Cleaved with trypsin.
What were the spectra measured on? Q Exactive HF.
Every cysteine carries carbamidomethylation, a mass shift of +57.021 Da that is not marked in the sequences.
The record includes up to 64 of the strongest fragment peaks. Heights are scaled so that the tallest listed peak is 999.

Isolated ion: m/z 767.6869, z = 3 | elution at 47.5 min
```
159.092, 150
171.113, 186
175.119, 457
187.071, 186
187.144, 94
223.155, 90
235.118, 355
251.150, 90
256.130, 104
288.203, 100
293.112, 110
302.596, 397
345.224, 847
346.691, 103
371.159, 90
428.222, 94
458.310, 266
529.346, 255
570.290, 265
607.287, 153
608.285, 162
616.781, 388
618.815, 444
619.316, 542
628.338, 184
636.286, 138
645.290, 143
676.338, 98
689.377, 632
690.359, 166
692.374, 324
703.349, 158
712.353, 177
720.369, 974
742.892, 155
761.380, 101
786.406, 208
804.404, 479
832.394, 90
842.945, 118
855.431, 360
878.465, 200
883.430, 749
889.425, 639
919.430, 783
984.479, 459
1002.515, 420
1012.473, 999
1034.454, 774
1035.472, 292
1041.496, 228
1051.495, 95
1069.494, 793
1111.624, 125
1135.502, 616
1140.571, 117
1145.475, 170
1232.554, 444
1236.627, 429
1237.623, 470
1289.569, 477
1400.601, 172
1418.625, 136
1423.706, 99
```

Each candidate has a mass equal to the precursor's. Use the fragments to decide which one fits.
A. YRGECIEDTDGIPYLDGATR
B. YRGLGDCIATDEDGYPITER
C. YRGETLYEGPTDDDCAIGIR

(C)

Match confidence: very strong, 99%
Fragment ions: int. IG = 171.113, y1 = 175.119, int. GE = 187.071, int. GPT = 256.130, y2 = 288.203, int. YE = 293.112, y3 = 345.224, int. GPTD = 371.159, y4 = 458.310, y5 = 529.346, b5 = 607.287, y11^2+ = 616.781, y12-H2O^2+ = 636.286, y12^2+ = 645.290, y6 = 689.377, a6 = 692.374, b6-NH3 = 703.349, b6 = 720.369, y7 = 804.404, a7 = 855.431, b7 = 883.430, y8 = 919.430, a8 = 984.479, b8 = 1012.473, y9 = 1034.454, a9 = 1041.496, b9-H2O = 1051.495, b9 = 1069.494, y10 = 1135.502, y11 = 1232.554, y12 = 1289.569, y13-H2O = 1400.601, y13 = 1418.625